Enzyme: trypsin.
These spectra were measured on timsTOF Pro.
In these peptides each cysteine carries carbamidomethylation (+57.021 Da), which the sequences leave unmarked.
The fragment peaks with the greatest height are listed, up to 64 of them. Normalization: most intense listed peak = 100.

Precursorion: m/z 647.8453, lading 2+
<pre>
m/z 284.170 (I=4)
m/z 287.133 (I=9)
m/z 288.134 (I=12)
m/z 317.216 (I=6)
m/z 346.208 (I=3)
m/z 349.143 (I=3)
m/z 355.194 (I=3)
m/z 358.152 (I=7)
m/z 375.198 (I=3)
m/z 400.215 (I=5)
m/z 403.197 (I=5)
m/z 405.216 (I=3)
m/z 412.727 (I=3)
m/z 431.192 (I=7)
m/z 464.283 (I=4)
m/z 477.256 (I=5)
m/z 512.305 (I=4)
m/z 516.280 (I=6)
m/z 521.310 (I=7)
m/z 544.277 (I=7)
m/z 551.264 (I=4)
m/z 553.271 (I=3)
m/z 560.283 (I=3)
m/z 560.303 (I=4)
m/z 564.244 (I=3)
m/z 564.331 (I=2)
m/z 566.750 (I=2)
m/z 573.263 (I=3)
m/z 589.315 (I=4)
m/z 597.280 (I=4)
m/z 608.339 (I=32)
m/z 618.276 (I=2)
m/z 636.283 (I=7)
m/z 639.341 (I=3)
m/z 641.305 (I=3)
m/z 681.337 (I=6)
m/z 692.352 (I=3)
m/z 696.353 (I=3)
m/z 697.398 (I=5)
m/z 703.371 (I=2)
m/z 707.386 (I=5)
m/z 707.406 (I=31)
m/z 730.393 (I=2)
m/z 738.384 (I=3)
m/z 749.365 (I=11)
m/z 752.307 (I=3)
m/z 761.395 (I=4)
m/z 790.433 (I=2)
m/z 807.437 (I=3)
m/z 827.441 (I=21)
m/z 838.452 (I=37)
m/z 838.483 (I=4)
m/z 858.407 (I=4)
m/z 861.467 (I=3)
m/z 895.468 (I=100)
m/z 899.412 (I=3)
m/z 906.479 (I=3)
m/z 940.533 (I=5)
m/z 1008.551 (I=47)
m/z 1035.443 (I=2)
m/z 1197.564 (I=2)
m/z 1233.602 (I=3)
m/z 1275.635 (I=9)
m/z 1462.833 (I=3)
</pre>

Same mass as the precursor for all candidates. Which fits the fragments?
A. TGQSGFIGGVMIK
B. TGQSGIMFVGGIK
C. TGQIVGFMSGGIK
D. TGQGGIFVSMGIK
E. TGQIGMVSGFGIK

Answer E: TGQIGMVSGFGIK. b and y ions matched to peaks: 3 for A, 5 for B, 6 for C, 3 for D and 10 for E.

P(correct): 0.99
Interpreted peaks:
287.133,b3
288.134,int(GMV)
317.216,y3
375.198,int(GFGI)
400.215,b4
464.283,y4
521.310,y5
560.303,y11-NH3^2
608.339,y6
639.341,p-NH3^2
707.406,y7
838.452,y8
895.468,y9
1008.551,y10